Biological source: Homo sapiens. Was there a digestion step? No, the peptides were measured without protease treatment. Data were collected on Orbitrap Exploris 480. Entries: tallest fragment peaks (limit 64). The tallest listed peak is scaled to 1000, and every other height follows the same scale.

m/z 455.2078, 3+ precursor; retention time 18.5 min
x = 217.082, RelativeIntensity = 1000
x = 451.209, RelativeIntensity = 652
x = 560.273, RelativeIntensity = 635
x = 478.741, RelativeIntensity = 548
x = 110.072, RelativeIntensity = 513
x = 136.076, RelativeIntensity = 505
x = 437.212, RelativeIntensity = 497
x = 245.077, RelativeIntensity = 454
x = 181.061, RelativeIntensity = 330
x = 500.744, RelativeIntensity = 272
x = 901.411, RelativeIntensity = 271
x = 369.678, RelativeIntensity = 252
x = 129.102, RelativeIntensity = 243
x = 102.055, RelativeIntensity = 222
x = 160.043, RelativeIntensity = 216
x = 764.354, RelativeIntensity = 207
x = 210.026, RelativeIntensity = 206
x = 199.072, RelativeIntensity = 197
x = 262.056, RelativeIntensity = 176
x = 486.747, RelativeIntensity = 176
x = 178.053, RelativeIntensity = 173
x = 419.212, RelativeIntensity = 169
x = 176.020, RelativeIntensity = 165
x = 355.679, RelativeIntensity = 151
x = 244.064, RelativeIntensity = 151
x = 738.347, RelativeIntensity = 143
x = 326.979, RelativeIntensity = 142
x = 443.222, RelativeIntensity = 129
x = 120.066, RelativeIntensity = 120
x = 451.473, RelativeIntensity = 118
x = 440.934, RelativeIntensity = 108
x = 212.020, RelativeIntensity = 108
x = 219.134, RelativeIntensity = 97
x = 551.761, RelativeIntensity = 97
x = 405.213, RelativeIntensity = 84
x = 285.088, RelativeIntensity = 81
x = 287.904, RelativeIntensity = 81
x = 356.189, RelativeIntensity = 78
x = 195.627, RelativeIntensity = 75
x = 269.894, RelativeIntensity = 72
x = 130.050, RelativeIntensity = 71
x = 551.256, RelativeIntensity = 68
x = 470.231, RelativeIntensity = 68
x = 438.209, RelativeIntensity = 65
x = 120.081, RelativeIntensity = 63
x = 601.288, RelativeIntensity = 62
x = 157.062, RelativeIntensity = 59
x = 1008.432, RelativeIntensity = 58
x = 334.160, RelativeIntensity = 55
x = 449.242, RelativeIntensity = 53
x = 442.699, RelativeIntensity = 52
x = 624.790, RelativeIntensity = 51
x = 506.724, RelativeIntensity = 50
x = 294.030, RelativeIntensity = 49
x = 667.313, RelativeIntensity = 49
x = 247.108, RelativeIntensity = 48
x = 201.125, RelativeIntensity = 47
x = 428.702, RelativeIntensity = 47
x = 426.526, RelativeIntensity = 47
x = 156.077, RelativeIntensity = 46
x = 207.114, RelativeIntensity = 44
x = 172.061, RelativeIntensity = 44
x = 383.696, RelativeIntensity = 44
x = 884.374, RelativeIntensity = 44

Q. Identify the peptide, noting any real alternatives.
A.
  DEYAC[+57.0215]RVNHVT, 0.99

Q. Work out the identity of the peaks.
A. a2 at 217.082 | y9++ at 560.273 | y8++ at 478.741 | imm(H) at 110.072 | imm(Y) at 136.076 | b2 at 245.077 | y1-H2O at 102.055 | y7++ at 443.222 | y1 at 120.066 | y2 at 219.134 | y9-NH3++ at 551.761 | b8 at 1008.432 | y10++ at 624.790 | y2-H2O at 201.125

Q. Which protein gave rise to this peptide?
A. Beta-2-microglobulin (B2M, P61769), residues 96 to 106.

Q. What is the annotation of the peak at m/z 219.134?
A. The ion y2 gives the peak at m/z 219.134; it corresponds to the last 2 residues (VT), charge 1+.